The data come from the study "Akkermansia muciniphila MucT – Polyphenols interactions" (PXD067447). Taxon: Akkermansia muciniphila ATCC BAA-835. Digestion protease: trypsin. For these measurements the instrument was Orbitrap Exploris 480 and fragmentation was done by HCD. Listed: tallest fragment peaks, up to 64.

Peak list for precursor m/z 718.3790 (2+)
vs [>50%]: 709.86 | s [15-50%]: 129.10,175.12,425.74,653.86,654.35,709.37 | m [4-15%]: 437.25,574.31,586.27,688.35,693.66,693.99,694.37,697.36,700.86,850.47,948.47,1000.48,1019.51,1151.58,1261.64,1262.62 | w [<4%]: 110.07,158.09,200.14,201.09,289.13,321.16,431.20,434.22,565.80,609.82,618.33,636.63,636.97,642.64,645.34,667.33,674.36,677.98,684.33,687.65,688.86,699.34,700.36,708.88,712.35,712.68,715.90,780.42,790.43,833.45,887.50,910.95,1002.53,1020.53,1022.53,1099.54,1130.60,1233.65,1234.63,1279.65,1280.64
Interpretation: EAAKADRFIQMR (confidence 0.99)
Theoretical neutral mass: 1434.7402 Da | Precursor error: +2.3 ppm | Cleavages seen: 7 of 11 | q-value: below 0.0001 | Protein match: Trypsin-like protein serine protease typically periplasmic contain C-terminal PDZ domain-like protein (Amuc_0670, B2UPX2) | Location: 507-518 | Measured neutral mass: 1434.743 Da
Peak labels:
709.86 → precursor-NH3++
709.37 → precursor-H2O++
175.12 → y1+
425.74 → y6++
653.86 → y11++
1019.51 → y8-NH3+
850.47 → y6+
1261.64 → b11+
694.37 → y5+
948.47 → y7-NH3+
574.31 → y9-NH3++
200.14 → internal AK
1233.65 → a11+
609.82 → y10-NH3++
618.33 → y10++
565.80 → b10++
434.22 → y3+
1130.60 → b10+
833.45 → y6-NH3+
1002.53 → b9+
158.09 → y1-NH3+
201.09 → b2+
289.13 → y2-NH3+
Looks chimeric with: ERENQLTEVYR, 2+, precursor 718.86. Ions: y3+ 437.25, y6+ 780.42, b8+ 1000.48, y8+ 1022.53, b9+ 1099.54